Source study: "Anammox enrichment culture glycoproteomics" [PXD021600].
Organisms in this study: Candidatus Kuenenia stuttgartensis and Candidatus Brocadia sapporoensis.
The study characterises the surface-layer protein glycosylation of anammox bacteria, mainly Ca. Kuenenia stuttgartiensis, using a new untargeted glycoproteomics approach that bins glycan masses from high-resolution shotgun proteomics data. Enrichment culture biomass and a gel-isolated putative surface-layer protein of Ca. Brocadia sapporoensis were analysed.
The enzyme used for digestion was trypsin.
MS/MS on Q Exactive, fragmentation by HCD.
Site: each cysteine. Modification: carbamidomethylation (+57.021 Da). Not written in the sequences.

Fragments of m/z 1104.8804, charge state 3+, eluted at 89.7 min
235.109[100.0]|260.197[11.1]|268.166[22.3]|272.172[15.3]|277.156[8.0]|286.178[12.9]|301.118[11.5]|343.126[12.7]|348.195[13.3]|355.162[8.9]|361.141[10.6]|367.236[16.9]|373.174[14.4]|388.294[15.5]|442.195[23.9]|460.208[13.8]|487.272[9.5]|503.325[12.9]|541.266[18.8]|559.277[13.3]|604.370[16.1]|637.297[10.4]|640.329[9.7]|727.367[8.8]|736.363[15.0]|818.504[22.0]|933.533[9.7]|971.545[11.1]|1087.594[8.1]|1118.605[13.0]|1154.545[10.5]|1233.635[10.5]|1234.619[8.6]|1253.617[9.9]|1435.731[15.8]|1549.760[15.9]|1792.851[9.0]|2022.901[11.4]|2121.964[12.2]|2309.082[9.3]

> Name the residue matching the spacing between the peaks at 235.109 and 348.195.
The difference is 113.086, which corresponds to leucine or isoleucine (L/I), residue mass 113.084.

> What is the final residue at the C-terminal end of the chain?
Lysine, i.e. K.

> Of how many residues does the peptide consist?
A total of 31 residues.

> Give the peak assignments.
235.109 [b(2)]; 268.166 [int. VVS-H2O]; 818.504 [y(7)]; 604.370 [y(5)]; 1549.760 [y(14)]; 1435.731 [y(13)]; 388.294 [y(3)]; 373.174 [int. LSGD]; 348.195 [b(3)]; 1118.605 [y(10)]; 286.178 [int. VVS]; 503.325 [y(4)]; 2121.964 [y(19)]; 2022.901 [y(18)]; 260.197 [y(2)]; 1233.635 [y(11)]; 1154.545 [y(21)^2]; 1253.617 [y(23)^2]; 933.533 [y(8)]; 1792.851 [y(16)]; 277.156 [int. YL]

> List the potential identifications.
AYLSGDTVVVSVVDDDQNTTS(+27.99)GQDTLTDKLK (85%)

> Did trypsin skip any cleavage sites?
Missed sites: 1, after K29.

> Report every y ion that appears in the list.
y2, y3, y4, y5, y7, y8, y10, y11, y13, y14, y16, y18, y19, y21 and y23.

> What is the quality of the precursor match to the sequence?
Compared with the calculated m/z (1104.8704), the error amounts to +9.1 ppm.